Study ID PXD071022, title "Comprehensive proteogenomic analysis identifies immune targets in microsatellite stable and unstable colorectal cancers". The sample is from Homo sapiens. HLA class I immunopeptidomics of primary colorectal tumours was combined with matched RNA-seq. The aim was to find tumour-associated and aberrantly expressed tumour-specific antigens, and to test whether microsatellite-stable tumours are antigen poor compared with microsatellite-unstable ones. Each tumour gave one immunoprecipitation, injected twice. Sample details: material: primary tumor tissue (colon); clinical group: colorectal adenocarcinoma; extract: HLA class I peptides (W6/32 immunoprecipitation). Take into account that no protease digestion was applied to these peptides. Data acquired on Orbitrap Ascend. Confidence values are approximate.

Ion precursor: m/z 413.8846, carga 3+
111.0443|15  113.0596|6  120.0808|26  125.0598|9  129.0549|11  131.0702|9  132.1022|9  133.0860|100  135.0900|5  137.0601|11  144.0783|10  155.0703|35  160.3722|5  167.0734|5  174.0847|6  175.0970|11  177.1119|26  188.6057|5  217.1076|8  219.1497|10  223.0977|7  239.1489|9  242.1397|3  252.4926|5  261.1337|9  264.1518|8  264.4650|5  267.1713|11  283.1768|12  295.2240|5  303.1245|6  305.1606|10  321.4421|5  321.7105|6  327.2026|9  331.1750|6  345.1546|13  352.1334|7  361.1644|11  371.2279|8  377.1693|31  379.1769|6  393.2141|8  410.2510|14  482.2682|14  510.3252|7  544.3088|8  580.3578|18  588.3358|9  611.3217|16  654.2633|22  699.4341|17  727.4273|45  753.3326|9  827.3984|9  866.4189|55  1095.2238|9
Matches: {"THYDHVLIEL": "strong, 90%"}
PTMs: none
Chemical formula: C57H86N14O17
Explained intensity: 16%
Bonds covered: 4 of 9
Source protein: DNA replication licensing factor MCM6 (MCM6, Q14566)
Protein positions: 781-790
Taxon: Homo sapiens
Residues the ladder does not order: T1-H5, I8-E9
Explained peaks: 132.1022 = y1 | 654.2633 = b5 | 753.3326 = b6 | 377.1693 = b6++ | 866.4189 = b7